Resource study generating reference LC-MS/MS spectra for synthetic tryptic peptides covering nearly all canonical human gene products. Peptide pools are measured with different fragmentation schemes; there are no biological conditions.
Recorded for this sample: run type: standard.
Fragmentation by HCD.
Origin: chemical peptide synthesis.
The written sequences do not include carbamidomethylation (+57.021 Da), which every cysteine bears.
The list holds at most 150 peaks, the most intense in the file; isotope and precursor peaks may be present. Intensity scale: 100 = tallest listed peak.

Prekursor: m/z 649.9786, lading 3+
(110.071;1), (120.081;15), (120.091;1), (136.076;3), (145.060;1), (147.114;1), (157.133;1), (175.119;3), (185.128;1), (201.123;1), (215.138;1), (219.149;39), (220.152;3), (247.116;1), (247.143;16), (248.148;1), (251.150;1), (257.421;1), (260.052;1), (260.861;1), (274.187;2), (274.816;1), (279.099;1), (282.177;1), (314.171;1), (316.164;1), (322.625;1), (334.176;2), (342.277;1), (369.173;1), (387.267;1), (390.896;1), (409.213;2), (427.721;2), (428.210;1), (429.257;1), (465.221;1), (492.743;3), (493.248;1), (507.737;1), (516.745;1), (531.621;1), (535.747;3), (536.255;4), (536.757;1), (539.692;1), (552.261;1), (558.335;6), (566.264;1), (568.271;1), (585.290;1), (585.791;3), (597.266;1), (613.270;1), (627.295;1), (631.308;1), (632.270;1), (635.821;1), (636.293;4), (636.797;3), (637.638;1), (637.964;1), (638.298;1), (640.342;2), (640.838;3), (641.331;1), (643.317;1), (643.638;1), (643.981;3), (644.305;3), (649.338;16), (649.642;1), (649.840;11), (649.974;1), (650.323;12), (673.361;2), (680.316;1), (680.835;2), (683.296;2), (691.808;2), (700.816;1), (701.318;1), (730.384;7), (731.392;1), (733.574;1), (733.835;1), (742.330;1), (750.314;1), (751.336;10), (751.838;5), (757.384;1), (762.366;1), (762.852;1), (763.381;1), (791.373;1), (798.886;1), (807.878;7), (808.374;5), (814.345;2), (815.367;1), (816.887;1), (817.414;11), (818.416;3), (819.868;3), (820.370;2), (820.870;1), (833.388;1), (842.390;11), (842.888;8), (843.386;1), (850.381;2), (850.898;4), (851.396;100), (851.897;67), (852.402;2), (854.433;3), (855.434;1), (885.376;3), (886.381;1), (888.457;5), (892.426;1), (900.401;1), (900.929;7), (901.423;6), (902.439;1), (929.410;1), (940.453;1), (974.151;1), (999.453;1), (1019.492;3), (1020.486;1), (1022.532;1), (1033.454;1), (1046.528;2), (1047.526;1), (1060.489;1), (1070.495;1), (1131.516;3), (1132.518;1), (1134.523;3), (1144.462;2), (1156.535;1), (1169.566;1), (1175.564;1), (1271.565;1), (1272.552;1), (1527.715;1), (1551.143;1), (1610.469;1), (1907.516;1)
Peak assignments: y1 +R 175.119; y2 +V 274.187; y3 +I 387.267; y5 +GN 558.335; y6 +D 673.361; y7 +G 730.384; y8 +S 817.414; y8^2 409.213; y9 +A 888.457; y10 +M 1019.492; y11 +D 1134.523; y12 +H 1271.565; y12^2 636.293; y13^2 +E 700.816; y14^2 +T 751.336; y15^2 +L 807.878; y16^2 +S 851.396; y17^2 +V 900.929; b2 +FV 247.143; b3 +S 334.176; b8^2 465.221; b9 +M 1060.489; b10 +A 1131.516; b10^2 566.264; y12-H2O^2 627.295; y13-H2O^2 691.808; y14-H2O^2 742.330; y16-H2O^2 842.390; y17-NH3^2 892.426; b3-H2O 316.164; a2 219.149; prec-H2O^3 643.981; prec-NH3^3 644.305; prec^3 649.974; internal-SG 145.060; internal-SL 201.123; internal-LT 215.138; imm H 110.071; imm F 120.081; a2 13C 220.152; b2 13C 248.148; y12^2 13C 636.797; y13^2 13C 701.318; y7 13C 731.392; y14^2 13C 751.838; y15^2 13C 808.374; y8 13C 818.416; y16-H2O^2 13C 842.888; y16-H2O^2 13C2 843.386; y16^2 13C 851.897; y16^2 13C2 852.402; y17^2 13C 901.423; b10 13C 1132.518
Best match: FVSLTEHDMASGDGNIVR - confident
Mods: none
Formula: C82H130N24O29S
Bond coverage: 16 of 17